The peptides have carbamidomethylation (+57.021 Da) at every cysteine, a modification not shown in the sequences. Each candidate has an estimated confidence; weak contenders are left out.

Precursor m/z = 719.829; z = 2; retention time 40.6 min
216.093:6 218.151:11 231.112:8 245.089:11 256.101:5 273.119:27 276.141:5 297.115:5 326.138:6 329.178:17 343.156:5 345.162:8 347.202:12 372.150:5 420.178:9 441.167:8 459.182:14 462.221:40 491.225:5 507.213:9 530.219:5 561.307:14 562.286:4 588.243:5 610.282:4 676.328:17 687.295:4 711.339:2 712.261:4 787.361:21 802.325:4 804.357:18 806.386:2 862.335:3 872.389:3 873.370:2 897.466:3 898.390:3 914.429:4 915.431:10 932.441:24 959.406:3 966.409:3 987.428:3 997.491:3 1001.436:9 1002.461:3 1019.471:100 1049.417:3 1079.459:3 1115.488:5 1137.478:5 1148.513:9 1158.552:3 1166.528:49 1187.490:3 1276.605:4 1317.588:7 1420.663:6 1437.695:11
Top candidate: SGQFSQQDVDEAK [confident, 99%]
Mods: none
Formula: C59H91N17O25
Calculated mass: 1437.6372 Da
Share of listed intensity explained: 61%
Cleavages seen: 6 of 12
Observed mass: 1437.643 Da
Assignments:
y9 1019.471
y10 1166.528
y4 462.221
b3 273.119
y8 932.441
y7-17 787.361
y3-18 329.178
y6 676.328
SQQD internal 459.182
y2 218.151
b5 507.213
y9-18 1001.436
y10-18 1148.513
QQD internal 372.150
QFSQ internal 491.225
y8-18 914.429
y11-18 1276.605
b9-18 959.406

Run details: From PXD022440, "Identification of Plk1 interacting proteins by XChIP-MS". Species of origin: Xenopus laevis. Experimental condition: material: chromatin immunoprecipitate from sperm nuclei replicated in egg extract; extract: formaldehyde cross-linked chromatin immunoprecipitation, in-gel tryptic digest. Digestion: trypsin. The peptides were measured on TripleTOF 4600.